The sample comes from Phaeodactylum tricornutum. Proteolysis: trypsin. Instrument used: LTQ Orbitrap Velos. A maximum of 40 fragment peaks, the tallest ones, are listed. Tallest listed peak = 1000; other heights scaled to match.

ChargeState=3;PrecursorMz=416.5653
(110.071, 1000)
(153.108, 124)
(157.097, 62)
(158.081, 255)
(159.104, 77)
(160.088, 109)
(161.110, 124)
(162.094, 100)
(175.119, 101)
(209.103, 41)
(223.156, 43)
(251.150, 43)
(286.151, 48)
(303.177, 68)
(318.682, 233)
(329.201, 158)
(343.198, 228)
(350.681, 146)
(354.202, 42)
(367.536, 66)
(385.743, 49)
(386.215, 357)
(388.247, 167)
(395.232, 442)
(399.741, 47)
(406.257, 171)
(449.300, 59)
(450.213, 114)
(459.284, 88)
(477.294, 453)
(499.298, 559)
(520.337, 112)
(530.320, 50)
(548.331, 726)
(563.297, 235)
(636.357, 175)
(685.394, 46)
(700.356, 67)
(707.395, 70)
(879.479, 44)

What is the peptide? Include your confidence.
[+304.2054]-TAAHLM[+15.9949]QR
How sure: confident

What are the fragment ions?
  175.119 y1
  303.177 y2
  450.213 y3
  563.297 y4
  700.356 y5
  350.681 y5 2+
  406.257 b1
  477.294 b2
  548.331 b3
  685.394 b4
  343.198 b4 2+
  399.741 b5 2+
  286.151 y2-NH3
  386.215 y3-CH4SO
  499.298 y4-CH4SO
  636.357 y5-CH4SO
  318.682 y5-CH4SO 2+
  707.395 y6-CH4SO
  459.284 b2-H2O
  530.320 b3-H2O
  449.300 a2
  520.337 a3
  395.232 prec-CH4SO 3+
  209.103 internal-AH
  223.156 internal-HL-CO
  251.150 internal-HL
  110.071 H immonium

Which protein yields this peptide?
proteasome endopeptidase complex (PHATRDRAFT_51691, B7FUL2), residues 102 to 109.